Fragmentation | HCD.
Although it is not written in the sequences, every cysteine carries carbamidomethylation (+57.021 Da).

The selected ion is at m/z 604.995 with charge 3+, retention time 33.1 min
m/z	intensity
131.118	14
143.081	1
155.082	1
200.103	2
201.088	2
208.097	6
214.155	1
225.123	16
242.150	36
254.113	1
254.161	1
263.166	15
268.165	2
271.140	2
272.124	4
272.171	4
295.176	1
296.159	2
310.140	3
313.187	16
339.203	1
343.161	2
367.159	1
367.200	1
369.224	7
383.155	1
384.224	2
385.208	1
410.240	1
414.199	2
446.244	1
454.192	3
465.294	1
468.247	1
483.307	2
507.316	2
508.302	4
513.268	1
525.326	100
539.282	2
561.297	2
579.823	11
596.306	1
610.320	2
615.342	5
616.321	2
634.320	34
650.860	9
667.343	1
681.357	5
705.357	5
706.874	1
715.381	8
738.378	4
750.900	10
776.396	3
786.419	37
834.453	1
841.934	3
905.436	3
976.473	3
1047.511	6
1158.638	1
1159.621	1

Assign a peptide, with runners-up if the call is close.
LQAAEAAPGLGPPDPRPR, firm, 99%

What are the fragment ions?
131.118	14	?
143.081	1	internal AA
155.082	1	internal PG
200.103	2	internal QA
201.088	2	internal AE
208.097	6	?
214.155	1	a(2)+
225.123	16	b(2)-NH3+
242.150	36	b(2)+
254.113	1	internal AAE-H2O
254.161	1	y(2)-H2O+
263.166	15	y(4)++
268.165	2	internal PGL
271.140	2	internal QAA
272.124	4	internal AAE
272.171	4	y(2)+
295.176	1	b(3)-H2O+
296.159	2	b(3)-NH3+
310.140	3	internal PPD
313.187	16	b(3)+
339.203	1	internal APGL
343.161	2	internal AAEA
367.159	1	internal GPPD
367.200	1	b(4)-NH3+
369.224	7	?
383.155	1	?
384.224	2	b(4)+
385.208	1	?
410.240	1	?
414.199	2	?
446.244	1	y(8)++
454.192	3	?
465.294	1	?
468.247	1	?
483.307	2	?
507.316	2	y(4)-H2O+
508.302	4	y(4)-NH3+
513.268	1	b(5)+
525.326	100	y(4)+
539.282	2	?
561.297	2	?
579.823	11	y(11)++
596.306	1	?
610.320	2	?
615.342	5	y(12)++
616.321	2	?
634.320	34	?
650.860	9	y(13)++
667.343	1	?
681.357	5	?
705.357	5	?
706.874	1	y(14)-NH3++
715.381	8	y(14)++
738.378	4	?
750.900	10	y(15)++
776.396	3	?
786.419	37	y(16)++
834.453	1	y(7)+
841.934	3	y(17)-NH3++
905.436	3	?
976.473	3	?
1047.511	6	?
1158.638	1	y(11)+
1159.621	1	?

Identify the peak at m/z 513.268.
The ion observed at m/z 513.268 is b(5)+. It represents the first 5 residues (LQAAE), charge 1+.

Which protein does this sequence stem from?
Membrane protein FAM174A (FAM174A, Q8TBP5), residues 34 to 51.

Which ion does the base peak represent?
Ion y(4)+ is the peak at m/z 525.326: the last 4 residues (PRPR), charge 1+.

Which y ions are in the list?
y2, y4, y7, y8, y11, y12, y13, y14, y15 and y16.